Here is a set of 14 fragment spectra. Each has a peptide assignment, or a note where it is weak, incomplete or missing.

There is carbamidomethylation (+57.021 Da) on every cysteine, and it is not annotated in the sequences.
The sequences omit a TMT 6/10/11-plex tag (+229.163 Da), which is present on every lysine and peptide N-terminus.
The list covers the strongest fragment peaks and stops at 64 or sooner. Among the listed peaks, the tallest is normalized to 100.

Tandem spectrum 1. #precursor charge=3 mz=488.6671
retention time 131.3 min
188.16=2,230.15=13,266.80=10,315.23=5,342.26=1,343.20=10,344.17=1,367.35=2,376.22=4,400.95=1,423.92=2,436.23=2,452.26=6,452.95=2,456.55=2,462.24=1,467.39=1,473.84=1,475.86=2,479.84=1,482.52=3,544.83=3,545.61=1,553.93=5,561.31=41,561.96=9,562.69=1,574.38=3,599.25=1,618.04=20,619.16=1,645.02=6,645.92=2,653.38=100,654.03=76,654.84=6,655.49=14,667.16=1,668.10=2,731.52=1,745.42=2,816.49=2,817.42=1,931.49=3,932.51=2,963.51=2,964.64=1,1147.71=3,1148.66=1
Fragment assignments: no ion series assigned
Putative peptide: not identified

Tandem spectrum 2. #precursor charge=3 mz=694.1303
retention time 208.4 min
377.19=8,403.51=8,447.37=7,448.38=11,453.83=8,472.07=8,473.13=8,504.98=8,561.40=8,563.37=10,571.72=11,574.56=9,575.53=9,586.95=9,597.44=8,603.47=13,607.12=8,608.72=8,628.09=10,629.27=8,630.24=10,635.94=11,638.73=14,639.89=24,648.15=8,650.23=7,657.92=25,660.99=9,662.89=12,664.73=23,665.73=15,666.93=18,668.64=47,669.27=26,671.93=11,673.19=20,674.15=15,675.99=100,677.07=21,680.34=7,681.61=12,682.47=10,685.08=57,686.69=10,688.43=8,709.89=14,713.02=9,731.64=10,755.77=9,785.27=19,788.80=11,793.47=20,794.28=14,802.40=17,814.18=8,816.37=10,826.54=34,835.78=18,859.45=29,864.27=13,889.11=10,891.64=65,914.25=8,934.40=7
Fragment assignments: no ion series assigned
Putative peptide: none found

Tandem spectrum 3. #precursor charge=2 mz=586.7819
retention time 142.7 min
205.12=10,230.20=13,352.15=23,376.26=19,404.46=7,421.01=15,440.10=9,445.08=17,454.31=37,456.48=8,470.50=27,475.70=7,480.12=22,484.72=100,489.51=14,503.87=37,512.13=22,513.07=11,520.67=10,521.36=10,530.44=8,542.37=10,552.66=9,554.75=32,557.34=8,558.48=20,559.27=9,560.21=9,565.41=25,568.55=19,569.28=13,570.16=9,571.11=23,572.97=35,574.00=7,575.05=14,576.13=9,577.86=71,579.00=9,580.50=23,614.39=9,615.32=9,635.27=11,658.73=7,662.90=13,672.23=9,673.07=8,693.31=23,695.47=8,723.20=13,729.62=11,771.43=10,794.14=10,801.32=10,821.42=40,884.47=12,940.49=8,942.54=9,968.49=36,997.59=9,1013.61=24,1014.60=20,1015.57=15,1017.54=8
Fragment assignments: no ion series assigned
Putative peptide: none found

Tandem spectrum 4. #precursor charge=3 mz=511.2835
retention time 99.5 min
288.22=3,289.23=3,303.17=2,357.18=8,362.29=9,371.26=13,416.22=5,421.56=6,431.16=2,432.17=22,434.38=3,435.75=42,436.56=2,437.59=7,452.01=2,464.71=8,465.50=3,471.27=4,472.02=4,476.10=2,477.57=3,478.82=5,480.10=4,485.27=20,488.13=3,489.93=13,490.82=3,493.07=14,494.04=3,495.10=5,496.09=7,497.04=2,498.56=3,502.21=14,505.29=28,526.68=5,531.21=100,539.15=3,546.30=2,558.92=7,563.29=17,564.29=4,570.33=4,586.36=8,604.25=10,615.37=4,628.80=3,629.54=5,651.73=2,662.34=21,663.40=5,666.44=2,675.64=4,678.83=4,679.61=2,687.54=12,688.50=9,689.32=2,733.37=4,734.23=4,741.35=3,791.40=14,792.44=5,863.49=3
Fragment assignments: 416.22: y3 +LQR, 563.29: y4 +F, 662.34: y5 +V, 791.40: y6 +E, 604.25: b4, 741.35: b5 +H, 371.26: b5 2+, 435.75: b6 2+ +E, 485.27: b7 2+ +V, 362.29: b5-H2O 2+ or y9-H2O 3+, 505.29: p-H2O 3+, 564.29: y4 iso1, 663.40: y5 iso1, 792.44: y6 iso1
Putative peptide: TVSSHEVFLQR (highly likely, 90%)
Modifications: only the fixed ones
Precursor mass error: -4.6 ppm
Stretches of unproven order: T1-S4, L9-R11

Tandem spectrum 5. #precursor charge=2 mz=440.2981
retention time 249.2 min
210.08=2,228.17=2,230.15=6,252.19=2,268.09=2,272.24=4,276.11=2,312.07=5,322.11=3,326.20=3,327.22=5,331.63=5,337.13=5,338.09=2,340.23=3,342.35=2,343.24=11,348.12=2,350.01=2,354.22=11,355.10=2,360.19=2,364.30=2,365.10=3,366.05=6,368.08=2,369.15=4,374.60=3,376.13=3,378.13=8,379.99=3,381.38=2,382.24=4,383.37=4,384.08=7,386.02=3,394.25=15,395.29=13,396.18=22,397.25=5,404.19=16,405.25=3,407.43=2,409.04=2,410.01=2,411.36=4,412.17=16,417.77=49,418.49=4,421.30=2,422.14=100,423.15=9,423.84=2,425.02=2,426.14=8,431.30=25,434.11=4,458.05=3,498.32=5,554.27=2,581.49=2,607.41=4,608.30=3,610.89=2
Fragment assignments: no ion series assigned
Putative peptide: unknown

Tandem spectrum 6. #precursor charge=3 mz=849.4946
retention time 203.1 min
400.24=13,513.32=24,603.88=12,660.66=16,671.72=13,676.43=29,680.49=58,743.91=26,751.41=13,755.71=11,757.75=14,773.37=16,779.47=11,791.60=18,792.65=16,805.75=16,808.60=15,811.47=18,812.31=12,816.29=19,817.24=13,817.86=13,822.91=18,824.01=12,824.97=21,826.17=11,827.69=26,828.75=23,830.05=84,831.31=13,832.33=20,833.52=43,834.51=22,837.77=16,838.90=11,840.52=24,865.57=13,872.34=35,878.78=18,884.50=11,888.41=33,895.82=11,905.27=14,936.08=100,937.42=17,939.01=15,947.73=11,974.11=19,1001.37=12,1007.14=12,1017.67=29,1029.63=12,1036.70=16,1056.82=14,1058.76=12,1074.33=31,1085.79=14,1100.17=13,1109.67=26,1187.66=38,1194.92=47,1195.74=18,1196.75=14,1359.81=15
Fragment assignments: 1359.81: y9, 680.49: y9 2+, 830.05: y12 2+ +LGE, 936.08: y14 2+ +PD, 1017.67: y15 2+ +Y, 1074.33: y16 2+ +L, 1109.67: y17 2+ +A, 400.24: b2 +VA, 513.32: b3 +L, 676.43: b4 +Y, 888.41: b6 +PD, 1187.66: b9 +LGE, 773.37: b5 or y11 2+
Putative peptide: VALYPDLGEPNYILNIKR (almost certain, 98%)
Modifications: only the fixed ones
Precursor mass error: -2.1 ppm
Source protein: Apolipoprotein B-100 (Apob, Q7TMA5)
Protein positions: 128-145
Stretches of unproven order: P5-D6, L7-E9, P10-R18

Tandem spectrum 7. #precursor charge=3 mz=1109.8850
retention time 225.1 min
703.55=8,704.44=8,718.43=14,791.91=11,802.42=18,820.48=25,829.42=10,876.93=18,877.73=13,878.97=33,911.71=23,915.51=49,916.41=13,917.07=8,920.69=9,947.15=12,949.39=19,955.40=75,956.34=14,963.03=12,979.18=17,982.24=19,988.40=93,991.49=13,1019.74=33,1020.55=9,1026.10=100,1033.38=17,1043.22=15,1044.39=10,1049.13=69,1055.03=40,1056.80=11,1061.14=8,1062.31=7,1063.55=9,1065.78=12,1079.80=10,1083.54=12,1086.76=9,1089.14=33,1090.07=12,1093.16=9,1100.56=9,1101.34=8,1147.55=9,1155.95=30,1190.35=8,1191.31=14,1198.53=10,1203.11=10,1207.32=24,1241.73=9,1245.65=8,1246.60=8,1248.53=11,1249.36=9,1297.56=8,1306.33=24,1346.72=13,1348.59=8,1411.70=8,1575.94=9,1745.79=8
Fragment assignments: no ion series assigned
Putative peptide: unassigned

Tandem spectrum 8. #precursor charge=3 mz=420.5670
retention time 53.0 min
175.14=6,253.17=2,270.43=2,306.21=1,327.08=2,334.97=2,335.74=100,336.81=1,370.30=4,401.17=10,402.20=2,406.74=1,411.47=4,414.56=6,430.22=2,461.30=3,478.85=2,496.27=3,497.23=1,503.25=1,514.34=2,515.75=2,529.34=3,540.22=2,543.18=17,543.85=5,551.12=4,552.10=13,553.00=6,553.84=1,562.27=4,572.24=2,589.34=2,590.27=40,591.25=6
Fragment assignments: 175.14: y1 +R, 401.17: y3 +PE, 335.74: y5 2+ +LR, 461.30: b3 +GSS, 590.27: b4 +E, 430.22: b6 2+ +LR, 543.18: b8 2+ +PE, 402.20: y3 iso1, 591.25: b4 iso1
Putative peptide: GSSELRPER (more likely than not, 75%); alternatively another sequence or form (less likely, 25%)

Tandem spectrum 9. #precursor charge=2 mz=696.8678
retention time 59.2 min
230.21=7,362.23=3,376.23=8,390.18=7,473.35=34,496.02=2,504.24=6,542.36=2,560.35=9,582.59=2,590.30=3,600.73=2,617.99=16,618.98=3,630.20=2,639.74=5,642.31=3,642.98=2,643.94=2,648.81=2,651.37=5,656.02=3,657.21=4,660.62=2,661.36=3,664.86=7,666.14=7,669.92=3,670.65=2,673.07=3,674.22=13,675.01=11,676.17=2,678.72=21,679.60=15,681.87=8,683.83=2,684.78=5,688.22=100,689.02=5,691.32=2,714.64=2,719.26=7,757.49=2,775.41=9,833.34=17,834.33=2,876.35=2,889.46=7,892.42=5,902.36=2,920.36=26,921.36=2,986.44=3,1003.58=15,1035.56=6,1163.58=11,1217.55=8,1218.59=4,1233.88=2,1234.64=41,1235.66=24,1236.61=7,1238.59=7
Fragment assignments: 376.23: y1 +K, 473.35: y2 +P, 560.35: y3 +S, 674.22: y4 +N, 775.41: y5 +T, 889.46: y6 +N, 1003.58: y7 +N, 390.18: b1 +C, 504.24: b2 +N, 719.26: b4 +NT, 833.34: b5 +N, 920.36: b6 +S, 542.36: y3-H2O, 986.44: y7-NH3, 902.36: b6-H2O, 362.23: a1, 590.30: a3, 691.32: a4, 892.42: a6, 688.22: p-H2O 2+, 834.33: b5 iso1, 921.36: b6 iso1
Putative peptide: CNNTNSPK (almost certain, 98%)
Modifications: only the fixed ones
Precursor mass error: -1.6 ppm
Source protein: E3 ubiquitin-protein ligase (Itch, A0A0G2K9T1)
Protein positions: 57-64
Stretches of unproven order: none

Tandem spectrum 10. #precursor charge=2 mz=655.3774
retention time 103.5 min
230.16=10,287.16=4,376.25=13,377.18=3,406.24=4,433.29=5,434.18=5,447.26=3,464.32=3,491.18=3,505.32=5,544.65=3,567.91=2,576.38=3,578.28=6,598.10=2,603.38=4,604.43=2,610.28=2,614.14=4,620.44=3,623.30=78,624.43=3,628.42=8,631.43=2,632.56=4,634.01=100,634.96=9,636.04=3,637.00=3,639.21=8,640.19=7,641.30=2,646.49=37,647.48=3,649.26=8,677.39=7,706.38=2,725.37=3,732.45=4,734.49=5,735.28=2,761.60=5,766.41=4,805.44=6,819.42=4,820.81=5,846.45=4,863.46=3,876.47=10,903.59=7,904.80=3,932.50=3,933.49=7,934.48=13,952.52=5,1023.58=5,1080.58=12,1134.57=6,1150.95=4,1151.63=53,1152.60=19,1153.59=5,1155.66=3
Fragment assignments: 376.25: y1 +K, 505.32: y2 +E, 732.45: y4 +VQ, 819.42: y5 +S, 876.47: y6 +G, 1023.58: y7 +F, 287.16: b1 +G, 491.18: b3 +FG, 578.28: b4 +S, 677.39: b5 +V, 805.44: b6 +Q, 934.48: b7 +E, 406.24: a2, 646.49: p-H2O 2+, 377.18: y1 iso1
Putative peptide: GFGSVQEK (highly likely, 95%)
Modifications: only the fixed ones
Precursor mass error: -3.1 ppm
Source protein: Complement component C7 (C7, A0ABK0M8W6)
Protein positions: 307-314
Stretches of unproven order: none

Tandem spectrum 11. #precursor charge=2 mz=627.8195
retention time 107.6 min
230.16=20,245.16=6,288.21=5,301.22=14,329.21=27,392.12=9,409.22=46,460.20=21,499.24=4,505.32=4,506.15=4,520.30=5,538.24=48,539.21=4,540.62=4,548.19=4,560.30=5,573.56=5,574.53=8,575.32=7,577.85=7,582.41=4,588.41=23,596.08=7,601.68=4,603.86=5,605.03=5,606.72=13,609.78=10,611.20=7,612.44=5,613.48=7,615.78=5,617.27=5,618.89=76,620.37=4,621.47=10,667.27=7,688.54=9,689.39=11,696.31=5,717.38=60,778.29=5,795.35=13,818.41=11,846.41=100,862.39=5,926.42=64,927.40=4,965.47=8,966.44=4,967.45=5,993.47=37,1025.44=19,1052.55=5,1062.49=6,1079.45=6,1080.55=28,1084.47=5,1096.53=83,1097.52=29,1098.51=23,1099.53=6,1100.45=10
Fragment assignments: 538.24: y4, 795.35: y6 +EQ, 926.42: y7 +M, 329.21: b1 +V, 460.20: b2 +M, 717.38: b4 +EQ, 818.41: b5 +T, 965.47: b6 +F, 1080.55: b7 +D, 520.30: y4-H2O, 778.29: y6-NH3, 1062.49: b7-H2O, 301.22: a1, 689.39: a4, 1052.55: a7, 618.89: p-H2O 2+, 539.21: y4 iso1, 927.40: y7 iso1, 966.44: b6 iso1
Putative peptide: VMEQTFDR (about even, 55%); alternatively VMQETFDR (less likely, 25%); alternatively another sequence or form (less likely, 20%)

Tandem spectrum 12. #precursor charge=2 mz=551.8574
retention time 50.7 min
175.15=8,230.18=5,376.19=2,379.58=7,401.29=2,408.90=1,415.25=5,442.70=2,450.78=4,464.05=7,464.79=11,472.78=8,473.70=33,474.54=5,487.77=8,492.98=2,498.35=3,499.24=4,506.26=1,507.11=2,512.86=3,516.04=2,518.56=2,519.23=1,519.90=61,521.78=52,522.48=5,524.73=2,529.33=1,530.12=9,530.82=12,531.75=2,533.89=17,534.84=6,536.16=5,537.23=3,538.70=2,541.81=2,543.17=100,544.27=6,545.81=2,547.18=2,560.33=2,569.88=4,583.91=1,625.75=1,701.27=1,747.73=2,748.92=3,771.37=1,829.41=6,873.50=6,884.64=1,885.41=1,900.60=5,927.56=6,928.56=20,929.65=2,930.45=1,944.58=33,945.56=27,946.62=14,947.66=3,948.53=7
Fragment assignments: 175.15: y1 +R, 230.18: y5 2+, 829.41: b5, 928.56: b6 +V, 464.79: b6 2+, 900.60: a6, 543.17: p-H2O 2+, 929.65: b6 iso1
Putative peptide: GKGGAVR (more likely than not, 75%); alternatively another sequence or form (less likely, 25%)

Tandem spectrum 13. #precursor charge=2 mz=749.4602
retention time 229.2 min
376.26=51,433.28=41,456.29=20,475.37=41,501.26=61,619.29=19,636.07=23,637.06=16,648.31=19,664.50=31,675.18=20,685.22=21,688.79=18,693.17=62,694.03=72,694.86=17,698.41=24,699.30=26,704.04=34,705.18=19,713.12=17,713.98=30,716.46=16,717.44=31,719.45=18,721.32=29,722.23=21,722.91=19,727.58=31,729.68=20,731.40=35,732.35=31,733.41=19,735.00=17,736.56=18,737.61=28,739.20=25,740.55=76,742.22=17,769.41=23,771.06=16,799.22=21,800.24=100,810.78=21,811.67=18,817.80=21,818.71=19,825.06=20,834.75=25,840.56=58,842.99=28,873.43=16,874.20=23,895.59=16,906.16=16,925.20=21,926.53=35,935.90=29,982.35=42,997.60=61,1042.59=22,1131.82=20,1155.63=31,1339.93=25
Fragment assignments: no ion series assigned
Putative peptide: none found

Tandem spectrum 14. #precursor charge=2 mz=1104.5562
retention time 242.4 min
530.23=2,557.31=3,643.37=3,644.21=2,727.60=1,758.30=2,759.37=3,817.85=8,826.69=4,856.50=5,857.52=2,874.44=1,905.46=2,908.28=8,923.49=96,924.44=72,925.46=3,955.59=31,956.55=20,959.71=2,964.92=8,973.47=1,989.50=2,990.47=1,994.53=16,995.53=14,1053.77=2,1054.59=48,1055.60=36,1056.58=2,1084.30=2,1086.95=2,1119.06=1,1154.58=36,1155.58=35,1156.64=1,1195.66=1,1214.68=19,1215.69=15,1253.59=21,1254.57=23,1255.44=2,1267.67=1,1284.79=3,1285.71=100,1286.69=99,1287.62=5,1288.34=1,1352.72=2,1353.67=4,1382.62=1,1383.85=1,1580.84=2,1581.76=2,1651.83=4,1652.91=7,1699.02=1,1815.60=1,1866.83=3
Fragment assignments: no ion series assigned
Putative peptide: unassigned

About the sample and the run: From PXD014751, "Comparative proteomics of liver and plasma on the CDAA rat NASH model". Origin (species): Rattus norvegicus. Experimental condition: strain: Han Wistar (RjHan:WI); time: 12 weeks on diet; diet: CDAA and CSAA animals mixed in one TMT plex. The digest was prepared with trypsin. MS2 spectra: CID, acquired on Orbitrap Fusion Lumos. Fragment m/z values are accurate only to about 0.5.